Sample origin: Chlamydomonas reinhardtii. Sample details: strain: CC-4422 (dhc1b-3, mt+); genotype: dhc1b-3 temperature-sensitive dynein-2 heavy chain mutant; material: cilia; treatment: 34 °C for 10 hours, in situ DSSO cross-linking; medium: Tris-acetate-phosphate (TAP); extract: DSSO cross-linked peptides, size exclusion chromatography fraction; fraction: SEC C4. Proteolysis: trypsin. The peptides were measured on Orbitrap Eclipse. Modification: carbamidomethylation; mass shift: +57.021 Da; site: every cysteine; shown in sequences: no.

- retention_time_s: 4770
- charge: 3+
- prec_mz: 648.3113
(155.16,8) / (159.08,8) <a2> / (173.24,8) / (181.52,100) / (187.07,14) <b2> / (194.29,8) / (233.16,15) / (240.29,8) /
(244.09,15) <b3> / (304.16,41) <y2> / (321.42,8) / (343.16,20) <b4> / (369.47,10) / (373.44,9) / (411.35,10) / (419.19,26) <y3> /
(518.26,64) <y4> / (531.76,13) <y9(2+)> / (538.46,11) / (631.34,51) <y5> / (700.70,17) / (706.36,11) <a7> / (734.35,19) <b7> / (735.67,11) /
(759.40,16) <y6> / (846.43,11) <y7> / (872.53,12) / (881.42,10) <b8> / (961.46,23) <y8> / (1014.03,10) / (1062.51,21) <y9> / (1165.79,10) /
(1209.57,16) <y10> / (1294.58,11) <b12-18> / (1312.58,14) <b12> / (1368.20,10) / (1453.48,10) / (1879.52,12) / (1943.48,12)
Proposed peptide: GEGVMFLFTDSQIVDER (very strong, 99%)
Mods: none
Formula: C85H131N21O29S
Calculated mass: 1941.9142 Da
Backbone bonds with an ion: 12 of 16
Order not shown by the fragments: G1-E2, M5-L7, E16-R17